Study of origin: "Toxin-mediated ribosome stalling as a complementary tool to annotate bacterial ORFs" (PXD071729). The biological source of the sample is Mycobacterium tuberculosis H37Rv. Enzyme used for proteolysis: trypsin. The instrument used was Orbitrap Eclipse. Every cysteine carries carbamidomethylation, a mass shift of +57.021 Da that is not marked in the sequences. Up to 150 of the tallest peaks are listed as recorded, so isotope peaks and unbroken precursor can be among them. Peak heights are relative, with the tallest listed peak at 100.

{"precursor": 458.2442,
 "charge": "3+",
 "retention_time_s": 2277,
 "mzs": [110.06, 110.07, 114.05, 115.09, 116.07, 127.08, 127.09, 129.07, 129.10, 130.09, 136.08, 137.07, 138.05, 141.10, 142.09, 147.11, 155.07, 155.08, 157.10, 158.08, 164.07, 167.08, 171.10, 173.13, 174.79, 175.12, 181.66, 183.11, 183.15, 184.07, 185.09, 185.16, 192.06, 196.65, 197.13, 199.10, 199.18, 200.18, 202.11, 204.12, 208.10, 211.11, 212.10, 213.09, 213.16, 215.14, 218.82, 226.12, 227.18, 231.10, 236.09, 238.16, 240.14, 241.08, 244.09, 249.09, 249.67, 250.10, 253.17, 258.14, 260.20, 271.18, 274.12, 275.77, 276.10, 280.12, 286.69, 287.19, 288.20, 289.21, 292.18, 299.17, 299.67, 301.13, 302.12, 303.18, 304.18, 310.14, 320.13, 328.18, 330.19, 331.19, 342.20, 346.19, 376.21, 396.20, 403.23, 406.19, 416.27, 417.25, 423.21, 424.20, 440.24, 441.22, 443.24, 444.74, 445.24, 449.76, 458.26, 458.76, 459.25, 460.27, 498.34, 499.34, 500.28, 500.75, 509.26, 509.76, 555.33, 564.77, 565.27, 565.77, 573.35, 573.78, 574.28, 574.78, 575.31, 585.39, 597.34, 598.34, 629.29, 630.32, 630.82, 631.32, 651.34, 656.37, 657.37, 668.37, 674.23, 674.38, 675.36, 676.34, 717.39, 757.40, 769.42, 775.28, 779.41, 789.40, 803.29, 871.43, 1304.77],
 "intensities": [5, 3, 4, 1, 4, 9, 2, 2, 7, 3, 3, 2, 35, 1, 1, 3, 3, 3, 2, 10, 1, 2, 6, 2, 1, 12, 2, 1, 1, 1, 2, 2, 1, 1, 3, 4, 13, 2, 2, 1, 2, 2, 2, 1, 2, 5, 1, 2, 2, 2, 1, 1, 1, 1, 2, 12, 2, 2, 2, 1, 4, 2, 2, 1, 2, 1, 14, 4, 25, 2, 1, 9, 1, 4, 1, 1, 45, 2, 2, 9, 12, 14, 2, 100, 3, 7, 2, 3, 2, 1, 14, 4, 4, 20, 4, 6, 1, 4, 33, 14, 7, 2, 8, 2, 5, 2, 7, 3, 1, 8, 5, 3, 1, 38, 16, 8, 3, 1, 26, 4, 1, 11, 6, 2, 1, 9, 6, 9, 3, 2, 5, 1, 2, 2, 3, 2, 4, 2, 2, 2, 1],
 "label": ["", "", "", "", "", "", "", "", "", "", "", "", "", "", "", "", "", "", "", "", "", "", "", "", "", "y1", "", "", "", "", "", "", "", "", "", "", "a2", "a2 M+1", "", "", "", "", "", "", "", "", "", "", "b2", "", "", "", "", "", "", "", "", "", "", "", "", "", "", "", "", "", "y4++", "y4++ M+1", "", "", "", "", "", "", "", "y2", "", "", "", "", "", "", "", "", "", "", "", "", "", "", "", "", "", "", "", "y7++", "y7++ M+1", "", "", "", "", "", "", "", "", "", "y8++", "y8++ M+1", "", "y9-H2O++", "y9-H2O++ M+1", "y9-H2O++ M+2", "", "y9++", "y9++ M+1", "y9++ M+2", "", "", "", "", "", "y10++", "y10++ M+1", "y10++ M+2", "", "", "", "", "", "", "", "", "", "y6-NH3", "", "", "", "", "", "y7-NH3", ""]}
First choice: LIEENSDLRQR, confident
Modifications: none | Elemental formula: C56H97N19O21 | Mass error: +0.1 ppm | Intensity explained: 20% | Bond coverage: 7 of 10 | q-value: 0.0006 | Protein match: Cell wall synthesis protein Wag31 (wag31, P9WMU1) | Residues: 42-52 | Order not shown by the fragments: N5-D7, L8-R9